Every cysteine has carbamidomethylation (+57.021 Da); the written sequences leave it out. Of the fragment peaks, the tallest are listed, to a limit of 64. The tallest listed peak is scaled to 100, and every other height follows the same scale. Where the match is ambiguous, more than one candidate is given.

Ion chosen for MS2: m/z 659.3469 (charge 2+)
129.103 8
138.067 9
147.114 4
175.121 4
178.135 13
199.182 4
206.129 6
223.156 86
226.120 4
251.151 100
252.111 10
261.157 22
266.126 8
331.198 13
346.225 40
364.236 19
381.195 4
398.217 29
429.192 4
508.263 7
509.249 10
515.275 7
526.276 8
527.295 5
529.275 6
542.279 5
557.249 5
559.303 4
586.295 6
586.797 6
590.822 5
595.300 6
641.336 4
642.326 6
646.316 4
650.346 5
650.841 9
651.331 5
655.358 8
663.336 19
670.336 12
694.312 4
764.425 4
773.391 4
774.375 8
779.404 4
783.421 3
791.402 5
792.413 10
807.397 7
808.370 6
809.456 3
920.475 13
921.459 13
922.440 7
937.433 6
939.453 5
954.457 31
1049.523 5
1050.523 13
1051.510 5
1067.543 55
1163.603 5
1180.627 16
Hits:
1) HLIYQHQHNK, probability 0.99
PTMs: none; Calculated monoisotopic mass: 1316.6738 Da; Mass error: +4.1 ppm; Cleavages seen: 9 of 9; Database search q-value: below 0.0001; Protein match: Proteasome subunit beta type-1 (PBF1, P42742); Species: Arabidopsis thaliana; Measured neutral mass: 1316.679 Da
What each peak is: 147.114 -> y1; 261.157 -> y2; 398.217 -> y3; 526.276 -> y4; 663.336 -> y5; 791.402 -> y6; 954.457 -> y7; 1067.543 -> y8; 1180.627 -> y9; 590.822 -> y9 2+; 251.151 -> b2; 364.236 -> b3; 527.295 -> b4; 655.358 -> b5; 792.413 -> b6; 920.475 -> b7; 529.275 -> b8 2+; 586.295 -> b9 2+; 129.103 -> y1-H2O; 381.195 -> y3-NH3; 508.263 -> y4-H2O; 509.249 -> y4-NH3; 646.316 -> y5-NH3; 774.375 -> y6-NH3; 937.433 -> y7-NH3; 1050.523 -> y8-NH3; 1163.603 -> y9-NH3; 346.225 -> b3-H2O; 223.156 -> a2; 764.425 -> a6; 650.346 -> prec-H2O 2+; 650.841 -> prec-NH3 2+; 252.111 -> internal HN; 266.126 -> internal QH; 429.192 -> internal YQH; 557.249 -> internal YQHQ; 586.797 -> b9 2+ 13C

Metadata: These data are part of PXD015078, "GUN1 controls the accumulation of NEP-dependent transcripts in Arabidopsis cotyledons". Biological source: Arabidopsis thaliana. Digest: trypsin. Which instrument? Q Exactive.